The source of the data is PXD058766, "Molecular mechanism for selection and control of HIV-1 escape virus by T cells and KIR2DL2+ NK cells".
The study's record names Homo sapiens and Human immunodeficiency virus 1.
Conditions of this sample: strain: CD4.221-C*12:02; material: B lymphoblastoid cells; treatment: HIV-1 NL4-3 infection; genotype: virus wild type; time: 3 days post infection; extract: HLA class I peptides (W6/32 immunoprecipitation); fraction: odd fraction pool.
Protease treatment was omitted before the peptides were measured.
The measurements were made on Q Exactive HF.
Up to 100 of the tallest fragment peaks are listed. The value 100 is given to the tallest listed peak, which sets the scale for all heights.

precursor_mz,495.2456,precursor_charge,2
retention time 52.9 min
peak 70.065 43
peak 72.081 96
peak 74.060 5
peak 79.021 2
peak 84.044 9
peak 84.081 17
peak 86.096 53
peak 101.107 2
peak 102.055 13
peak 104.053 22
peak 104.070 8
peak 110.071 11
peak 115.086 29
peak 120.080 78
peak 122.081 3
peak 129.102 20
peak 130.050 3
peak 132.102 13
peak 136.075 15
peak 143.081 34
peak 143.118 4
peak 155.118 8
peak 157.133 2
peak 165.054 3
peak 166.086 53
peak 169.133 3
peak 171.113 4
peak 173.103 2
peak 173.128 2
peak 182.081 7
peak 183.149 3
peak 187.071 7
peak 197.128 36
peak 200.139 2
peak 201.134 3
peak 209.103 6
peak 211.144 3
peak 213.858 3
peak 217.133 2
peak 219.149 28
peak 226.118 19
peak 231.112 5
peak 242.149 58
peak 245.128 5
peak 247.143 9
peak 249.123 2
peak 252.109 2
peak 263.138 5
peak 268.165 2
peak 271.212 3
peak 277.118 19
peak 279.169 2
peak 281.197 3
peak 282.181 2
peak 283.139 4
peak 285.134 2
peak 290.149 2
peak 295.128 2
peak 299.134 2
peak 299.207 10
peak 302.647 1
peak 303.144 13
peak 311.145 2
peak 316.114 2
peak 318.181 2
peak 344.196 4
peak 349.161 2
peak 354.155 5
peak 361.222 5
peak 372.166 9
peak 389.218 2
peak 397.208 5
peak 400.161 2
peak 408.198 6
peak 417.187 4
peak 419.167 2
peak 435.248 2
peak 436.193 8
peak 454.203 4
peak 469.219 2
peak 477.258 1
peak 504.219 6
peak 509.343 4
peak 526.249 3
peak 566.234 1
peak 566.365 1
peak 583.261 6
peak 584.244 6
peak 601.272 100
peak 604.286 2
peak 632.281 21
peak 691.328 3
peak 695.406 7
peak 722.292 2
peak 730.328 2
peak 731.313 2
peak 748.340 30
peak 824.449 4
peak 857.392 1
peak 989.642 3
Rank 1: AAVFPSNHF - 99%
Modifications: none; Monoisotopic mass: 988.4767 Da; Share of listed intensity explained: 59%; Bond coverage: 7 of 8; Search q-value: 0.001; Protein: Large neutral amino acids transporter small subunit 3 (SLC43A1, O75387); Precursor neutral mass: 988.477 Da
Ions assigned:
166.086,y1 +F
303.144,y2 +H
417.187,y3 +N
504.219,y4 +S
601.272,y5 +P
748.340,y6 +F
143.081,b2 +AA
242.149,b3 +V
389.218,b4 +F
285.134,y2-18
400.161,y3-17
583.261,y5-18
584.244,y5-17
730.328,y6-18
731.313,y6-17
115.086,a2
361.222,a4
143.118,int. AV-28
171.113,int. AV
217.133,int. FP-28
219.149,int. VF-28
245.128,int. FP
247.143,int. VF
252.109,int. NH
299.134,int. PSN
318.181,int. AVF
344.196,int. VFP
436.193,int. PSNH
70.065,Imm-P
72.081,Imm-V
110.071,Imm-H
120.080,Imm-F